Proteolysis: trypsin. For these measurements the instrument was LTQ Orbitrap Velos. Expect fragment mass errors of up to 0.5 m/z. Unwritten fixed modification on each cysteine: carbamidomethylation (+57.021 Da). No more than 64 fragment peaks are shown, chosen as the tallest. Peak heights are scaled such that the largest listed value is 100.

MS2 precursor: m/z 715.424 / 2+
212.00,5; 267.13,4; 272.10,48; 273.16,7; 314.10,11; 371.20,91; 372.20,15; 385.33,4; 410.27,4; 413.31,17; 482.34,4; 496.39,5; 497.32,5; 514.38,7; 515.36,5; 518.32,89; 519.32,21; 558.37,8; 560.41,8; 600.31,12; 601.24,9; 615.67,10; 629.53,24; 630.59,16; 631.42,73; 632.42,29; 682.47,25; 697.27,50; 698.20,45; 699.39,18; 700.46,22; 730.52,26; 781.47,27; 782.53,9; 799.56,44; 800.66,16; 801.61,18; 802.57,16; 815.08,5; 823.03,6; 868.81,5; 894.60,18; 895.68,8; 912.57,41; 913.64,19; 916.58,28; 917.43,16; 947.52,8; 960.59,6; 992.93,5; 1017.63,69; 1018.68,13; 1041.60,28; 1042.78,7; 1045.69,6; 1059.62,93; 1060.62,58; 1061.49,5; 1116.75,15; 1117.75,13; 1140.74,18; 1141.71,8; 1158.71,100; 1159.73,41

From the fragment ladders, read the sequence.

A precursor at m/z 715.424 with charge 2+ means a neutral mass of 1428.833 Da.

y series, C-terminal end first, starting from the mass of water plus a proton (19.018):
y2 272.10: +253.08 = a gap that may be P + R (this step gives no order)
y3 371.20: +99.10 = V
y4 518.32: +147.12 = F
y5 631.42: +113.10 = L/I
y6 730.52: +99.10 = V
y7 801.61: +71.09 = A
y8 916.58: +114.97 = D
y9 1017.63: +101.05 = T
y10 1116.75: +99.12 = V
Remainder from the last y ion to MH+: 313.09 = an unresolved gap

Series: b; read from: N-terminus; start: a proton (1.007):
b(n) 314.10: +313.09 = an unresolved gap
b(n) 413.31: +99.21 = V
b(n) 514.38: +101.07 = T
b(n) 629.53: +115.15 = D
b(n) 700.46: +70.93 = A
b(n) 799.56: +99.10 = V
b(n) 912.57: +113.01 = L/I
b(n) 1059.62: +147.05 = F
b(n) 1158.71: +99.09 = V
Last b -> MH+ - H2O (whole peptide): 253.12 = a gap that may be P + R (this step gives no order)

Partial sequence: <313.09>VTDAVLFV<253.08>. L stands for leucine or isoleucine, which have the same mass.

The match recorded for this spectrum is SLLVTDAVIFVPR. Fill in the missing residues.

Gap 313.09 -> SLL (313.200)
Gap 253.08 -> PR (253.154)
Peptide mass: 1428.834 Da (calculated).

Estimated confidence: 99%
Peak labels: 272.10 = y2 | 314.10 = b3 | 371.20 = y3 | 372.20 = y3 M+1 | 385.33 = a4 | 413.31 = b4 | 496.39 = b5-H2O | 514.38 = b5 | 518.32 = y4 | 519.32 = y4 M+1 | 615.67 = y11++ | 629.53 = b6 | 631.42 = y5 | 632.42 = y5 M+1 | 682.47 = b7-H2O | 700.46 = b7 | 730.52 = y6 | 781.47 = b8-H2O | 782.53 = b8-H2O M+1 | 799.56 = b8 | 800.66 = b8 M+1 | 801.61 = y7 | 894.60 = b9-H2O | 895.68 = b9-H2O M+1 | 912.57 = b9 | 913.64 = b9 M+1 | 916.58 = y8 | 917.43 = y8 M+1 | 1017.63 = y9 | 1018.68 = y9 M+1 | 1041.60 = b10-H2O | 1042.78 = b10-H2O M+1 | 1059.62 = b10 | 1060.62 = b10 M+1 | 1116.75 = y10 | 1117.75 = y10 M+1 | 1140.74 = b11-H2O | 1158.71 = b11 | 1159.73 = b11 M+1